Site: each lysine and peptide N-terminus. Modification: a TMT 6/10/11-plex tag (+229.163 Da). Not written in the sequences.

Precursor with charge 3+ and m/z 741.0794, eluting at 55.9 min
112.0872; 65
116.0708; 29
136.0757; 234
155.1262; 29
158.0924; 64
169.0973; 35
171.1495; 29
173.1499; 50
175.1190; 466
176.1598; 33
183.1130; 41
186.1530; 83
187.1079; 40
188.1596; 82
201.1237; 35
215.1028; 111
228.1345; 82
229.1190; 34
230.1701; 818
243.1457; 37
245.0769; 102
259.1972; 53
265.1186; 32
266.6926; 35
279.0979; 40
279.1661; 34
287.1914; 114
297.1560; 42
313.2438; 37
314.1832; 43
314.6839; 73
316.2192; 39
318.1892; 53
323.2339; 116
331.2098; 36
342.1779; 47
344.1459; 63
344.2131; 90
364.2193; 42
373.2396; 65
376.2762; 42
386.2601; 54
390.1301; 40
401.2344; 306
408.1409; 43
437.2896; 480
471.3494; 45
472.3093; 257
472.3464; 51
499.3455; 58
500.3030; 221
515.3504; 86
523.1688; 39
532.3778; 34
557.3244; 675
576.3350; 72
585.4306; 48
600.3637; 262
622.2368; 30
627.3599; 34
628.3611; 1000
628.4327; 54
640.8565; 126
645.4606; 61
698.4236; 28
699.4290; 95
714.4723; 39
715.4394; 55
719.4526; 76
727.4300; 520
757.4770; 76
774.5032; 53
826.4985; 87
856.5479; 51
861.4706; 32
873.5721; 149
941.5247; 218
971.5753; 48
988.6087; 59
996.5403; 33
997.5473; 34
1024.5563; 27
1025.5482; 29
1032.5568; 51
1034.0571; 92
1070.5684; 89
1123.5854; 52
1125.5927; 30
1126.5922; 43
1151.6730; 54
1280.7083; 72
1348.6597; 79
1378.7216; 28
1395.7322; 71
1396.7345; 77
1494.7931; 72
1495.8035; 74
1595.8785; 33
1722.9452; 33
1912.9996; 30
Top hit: GGGVGAVVDEYDVELKR
Certainty: confident, 99%
Chemical formula: C92[13C]8H163N23[15N]2O31; Calculated mass: 2220.2156 Da; Intensity explained: 80%; Backbone bonds with an ion: 15 of 16; Observed mass: 2220.216 Da; Order not shown by the fragments: Y11-D12
Identified fragments:
b6 628.3611
cleaved tag 230.1701
b5 557.3244
b7 727.4300
y5^2 437.2896
y1 175.1190
b3 401.2344
a6 600.3637
a4 472.3093
imm. Y 136.0757
b4 500.3030
b9 941.5247
y5 873.5721
y8^2 640.8565
y3^2 323.2339
b1 287.1914
internal VD 215.1028
internal DE 245.0769
b2 344.2131
b10 1070.5684
b8 826.4985
y2-NH3 515.3504
internal VGA 228.1345
b12 1348.6597
y9 13C 1396.7345
y4-NH3 757.4770
y10 13C 1495.8035
y8 1280.7083
y7^2 576.3350
y10 1494.7931
y9 1395.7322
a3 373.2396
imm. R-NH3 112.0872
y1-NH3 158.0924
internal VDE 344.1459
y3 645.4606
y3-NH3 628.4327
y7 1151.6730
y4 774.5032
a1 259.1972
y5-NH3 856.5479
y6-NH3 971.5753
internal LK 471.3494
internal DEY 408.1409
internal YD 279.0979
internal VD-CO 187.1079
internal DEY-H2O 390.1301
internal DEYD 523.1688
a2 316.2192
internal VE-CO 201.1237
y2^2 266.6926
internal VE 229.1190
y2 532.3778
y13^2 861.4706

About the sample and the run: The sample was obtained from Lathyrus oleraceus subsp. oleraceus. The sample: material: seed protein isolate. Protein digestion was performed with trypsin. The fragmentation method was HCD, and the measurements were made on Q Exactive.